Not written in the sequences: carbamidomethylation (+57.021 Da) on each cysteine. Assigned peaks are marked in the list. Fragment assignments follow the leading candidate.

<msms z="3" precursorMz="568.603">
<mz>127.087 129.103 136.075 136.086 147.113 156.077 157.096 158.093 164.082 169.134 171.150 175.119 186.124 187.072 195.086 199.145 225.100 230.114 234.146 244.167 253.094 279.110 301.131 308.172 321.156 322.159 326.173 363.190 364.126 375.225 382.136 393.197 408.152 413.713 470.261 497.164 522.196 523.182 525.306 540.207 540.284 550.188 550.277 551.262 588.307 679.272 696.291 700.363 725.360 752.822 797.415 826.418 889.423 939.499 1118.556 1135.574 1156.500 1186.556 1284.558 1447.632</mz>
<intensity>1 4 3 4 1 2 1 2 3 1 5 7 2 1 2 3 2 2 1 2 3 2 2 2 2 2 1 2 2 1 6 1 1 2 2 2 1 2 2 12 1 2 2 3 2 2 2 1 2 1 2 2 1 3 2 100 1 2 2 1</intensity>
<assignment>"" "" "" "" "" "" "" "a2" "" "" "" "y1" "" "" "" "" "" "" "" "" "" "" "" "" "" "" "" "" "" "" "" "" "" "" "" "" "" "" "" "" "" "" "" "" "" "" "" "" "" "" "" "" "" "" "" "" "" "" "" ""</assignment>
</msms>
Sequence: NASTANTNNGDSTAPLR (confidence 0.60)
Observed mass: 1702.787 Da

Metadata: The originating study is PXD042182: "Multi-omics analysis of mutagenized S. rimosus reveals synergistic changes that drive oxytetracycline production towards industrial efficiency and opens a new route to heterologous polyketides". The sample was prepared from Streptomyces rimosus subsp. rimosus. Recorded for this sample: material: cells. Proteolysis: trypsin. Instrument: Q Exactive HF. Note that fragments of known charge are reported as if singly charged.